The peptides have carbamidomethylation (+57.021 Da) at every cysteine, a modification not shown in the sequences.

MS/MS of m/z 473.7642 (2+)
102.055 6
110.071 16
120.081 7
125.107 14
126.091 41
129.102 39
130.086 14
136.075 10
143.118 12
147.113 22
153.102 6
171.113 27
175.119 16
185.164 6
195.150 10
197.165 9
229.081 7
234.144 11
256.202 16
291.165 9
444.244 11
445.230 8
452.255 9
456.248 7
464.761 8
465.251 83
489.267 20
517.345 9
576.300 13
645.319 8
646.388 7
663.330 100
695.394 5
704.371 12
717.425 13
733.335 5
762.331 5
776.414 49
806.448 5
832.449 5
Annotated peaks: y1-H2O (129.102) | y1-NH3 (130.086) | a1 (143.118) | y1 (147.113) | b1 (171.113) | y2 (234.144) | a2 (256.202) | y3 (291.165) | precursor-H2O^2 (464.761) | precursor-NH3^2 (465.251) | y5 (489.267) | y6 (576.300) | y7-H2O (645.319) | y7 (663.330) | y8 (776.414)
Candidates, best first:
#1 (+42.01)-KISSPTGSK (confidence 99%)
Modifications: acetylation on the N-terminus
Error: +0.8 ppm
Explained intensity: 64%
Taxon: Homo sapiens
Stretches of unproven order: P5-T6

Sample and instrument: This one is from Homo sapiens. The sample was digested using trypsin. Fragmented by HCD.